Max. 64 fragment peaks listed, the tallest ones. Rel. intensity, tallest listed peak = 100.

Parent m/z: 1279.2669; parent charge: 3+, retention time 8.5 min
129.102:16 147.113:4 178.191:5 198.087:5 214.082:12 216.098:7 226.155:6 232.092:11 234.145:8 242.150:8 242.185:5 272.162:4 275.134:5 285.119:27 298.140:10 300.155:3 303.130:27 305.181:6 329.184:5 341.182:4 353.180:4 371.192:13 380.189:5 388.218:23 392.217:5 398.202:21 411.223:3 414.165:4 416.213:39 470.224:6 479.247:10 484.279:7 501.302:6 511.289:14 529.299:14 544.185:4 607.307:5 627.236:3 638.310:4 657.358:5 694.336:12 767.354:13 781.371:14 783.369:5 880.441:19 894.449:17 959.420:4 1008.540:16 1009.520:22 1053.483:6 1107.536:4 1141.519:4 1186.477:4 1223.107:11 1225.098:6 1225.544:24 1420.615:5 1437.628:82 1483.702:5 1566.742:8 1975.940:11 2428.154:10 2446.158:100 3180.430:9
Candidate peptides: {"SGSALLQSQSSTEDPKDEPAELKPDSEDLSSQSSASK": 0.99}
PTMs: none
Theoretical neutral mass: 3834.7767 Da
Error: +0.6 ppm
Explained intensity: 67%
Cleavages seen: 19 of 36
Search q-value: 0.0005
Observed mass: 3834.779 Da
Residues whose order the peaks leave open: S1-S3, S8-D14, P15-E18, P19-L22, P24-D25, S26-D28
Ions assigned: 129.102 y1-H2O | 147.113 y1 | 198.087 QS-H2O internal | 214.082 b3-H2O | 216.098 QS internal | 226.155 PK internal | 232.092 b3 | 234.145 y2 | 242.150 LQ internal | 242.185 LK internal | 272.162 SAL internal | 275.134 a4 | 285.119 b4-H2O | 298.140 EPA internal | 303.130 b4 | 305.181 y3 | 329.184 LQS internal | 341.182 DPK internal | 388.218 a5 | 392.217 y4 | 398.202 b5-H2O | 411.223 PAEL internal | 416.213 b5 | 470.224 EDPK internal | 479.247 y5 | 501.302 a6 | 511.289 b6-H2O | 529.299 b6 | 544.185 PDSED internal | 607.307 y6 | 638.310 PKDEPA internal | 657.358 b7 | 694.336 y7 | 781.371 y8 | 783.369 y15++ | 894.449 y9 | 1223.107 y23++ | 1225.544 y12 | 1420.615 y14-NH3 | 1437.628 y14 | 1975.940 y19 | 2428.154 y23-NH3

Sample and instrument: Digested with trypsin. The mass spectrometer was Orbitrap Fusion Lumos.